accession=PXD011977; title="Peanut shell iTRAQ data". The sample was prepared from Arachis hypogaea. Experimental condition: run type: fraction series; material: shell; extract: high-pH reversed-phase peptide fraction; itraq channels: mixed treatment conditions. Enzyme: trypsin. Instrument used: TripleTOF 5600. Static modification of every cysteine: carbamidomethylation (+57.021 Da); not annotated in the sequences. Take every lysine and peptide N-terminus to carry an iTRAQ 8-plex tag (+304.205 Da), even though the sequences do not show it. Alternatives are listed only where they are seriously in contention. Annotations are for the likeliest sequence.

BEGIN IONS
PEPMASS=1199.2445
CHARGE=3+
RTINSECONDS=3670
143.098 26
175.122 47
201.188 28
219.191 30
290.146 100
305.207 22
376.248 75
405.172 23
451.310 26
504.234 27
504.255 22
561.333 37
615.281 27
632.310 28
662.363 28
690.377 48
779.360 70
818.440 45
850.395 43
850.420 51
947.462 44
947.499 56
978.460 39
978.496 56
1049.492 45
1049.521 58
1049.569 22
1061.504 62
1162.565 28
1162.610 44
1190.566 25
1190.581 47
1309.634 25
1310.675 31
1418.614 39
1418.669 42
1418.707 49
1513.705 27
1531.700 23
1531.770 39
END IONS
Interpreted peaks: y1 at 175.122, y2 at 290.146, b1 at 376.248, y3 at 405.172, y4 at 504.234, b3 at 561.333, y5-NH3 at 615.281, y5 at 632.310, b4 at 690.377, y6 at 779.360, b5 at 818.440, y7 at 850.395, b6 at 947.462, y8 at 978.460, y9 at 1049.492, b7 at 1061.504, y10 at 1162.565, b8 at 1190.566, y11 at 1309.634, b11 at 1418.669, b12-H2O at 1513.705, b12 at 1531.700
Proposed peptides:
- AGQEQENEGGNIFSGFTSEFLAQAFQVDDR	0.99
Mods: only the fixed ones
Molecular formula: C149[13C]7H231N42[15N]O55
Mass error: +8.6 ppm
Explained intensity: 58%
Bonds covered: 20 of 29